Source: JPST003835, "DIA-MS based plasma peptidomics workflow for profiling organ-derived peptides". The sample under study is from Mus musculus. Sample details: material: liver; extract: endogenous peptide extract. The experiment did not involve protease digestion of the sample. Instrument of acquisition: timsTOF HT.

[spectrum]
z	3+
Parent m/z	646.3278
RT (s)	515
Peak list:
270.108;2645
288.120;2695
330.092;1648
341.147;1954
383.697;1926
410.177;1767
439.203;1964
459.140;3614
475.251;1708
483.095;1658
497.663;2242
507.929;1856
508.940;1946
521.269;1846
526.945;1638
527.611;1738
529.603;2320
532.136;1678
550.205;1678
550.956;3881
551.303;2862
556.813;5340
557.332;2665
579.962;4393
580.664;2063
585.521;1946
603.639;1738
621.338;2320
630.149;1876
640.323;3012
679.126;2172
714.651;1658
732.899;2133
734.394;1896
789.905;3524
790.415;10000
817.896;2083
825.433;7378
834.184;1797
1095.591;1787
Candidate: (ac)-SASAGGSHQPSQSRAIPTR
Estimated probability: 0.90
Chemical formula: C78H129N29O29 | Theoretical neutral mass: 1935.9511 Da | Backbone bonds with an ion: 5 of 18 | From protein: Eukaryotic translation initiation factor 4E-binding protein 2 (Eif4ebp2, P70445) | Position in protein: 2-20 | Protein's organism: Mus musculus | Observed mass: 1935.962 Da | Order not fixed by the main ion series: S1-S3, S7-Q9, P10-R14, A15-R19
Assignments: 270.108 = b3-H2O | 288.120 = b3 | 341.147 = b4-H2O | 410.177 = int GSHQ | 556.813 = y10++ | 557.332 = y5 | 640.323 = p-H2O+++ | 732.899 = y13++ | 789.905 = y15++ | 825.433 = y16++ | 1095.591 = y10-NH3